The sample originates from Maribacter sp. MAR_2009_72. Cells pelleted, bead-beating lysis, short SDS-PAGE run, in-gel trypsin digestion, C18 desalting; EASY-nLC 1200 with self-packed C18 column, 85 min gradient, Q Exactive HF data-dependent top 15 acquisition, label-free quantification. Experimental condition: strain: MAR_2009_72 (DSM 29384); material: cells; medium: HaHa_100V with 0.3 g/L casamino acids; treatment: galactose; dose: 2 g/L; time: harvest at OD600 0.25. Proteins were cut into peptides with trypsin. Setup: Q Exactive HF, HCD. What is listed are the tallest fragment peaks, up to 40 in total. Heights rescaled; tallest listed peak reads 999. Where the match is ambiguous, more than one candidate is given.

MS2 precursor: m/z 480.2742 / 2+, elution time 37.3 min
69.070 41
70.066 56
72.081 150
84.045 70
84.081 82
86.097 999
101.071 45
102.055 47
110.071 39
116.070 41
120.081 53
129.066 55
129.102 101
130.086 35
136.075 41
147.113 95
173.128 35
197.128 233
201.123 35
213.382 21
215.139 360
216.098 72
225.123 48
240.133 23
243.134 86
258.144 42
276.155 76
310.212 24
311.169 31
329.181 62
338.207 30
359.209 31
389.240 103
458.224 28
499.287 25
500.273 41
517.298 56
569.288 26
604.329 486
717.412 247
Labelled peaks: 147.113 y1; 276.155 y2; 389.240 y3; 517.298 y4; 604.329 y5; 717.412 y6; 359.209 y6(2+); 243.134 b2; 129.102 y1-H2O; 130.086 y1-NH3; 258.144 y2-H2O; 499.287 y4-H2O; 500.273 y4-NH3; 225.123 b2-H2O; 338.207 b3-H2O; 102.055 a1; 215.139 a2; 173.128 internal-IS-CO; 201.123 internal-IS; 216.098 internal-SQ; 311.169 internal-ISQ-H2O; 329.181 internal-ISQ; 458.224 internal-SQLE; 84.045 immonium E-H2O; 84.081 immonium K-NH3; 86.097 immonium L/I; 101.071 immonium Q
Matches:
- EIISQLEK, very high
Modifications: none; Calculated mass: 958.5335 Da; Error: +0.3 ppm; Matched intensity: 81%; Bond coverage: 6 of 7; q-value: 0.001; Precursor neutral mass: 958.534 Da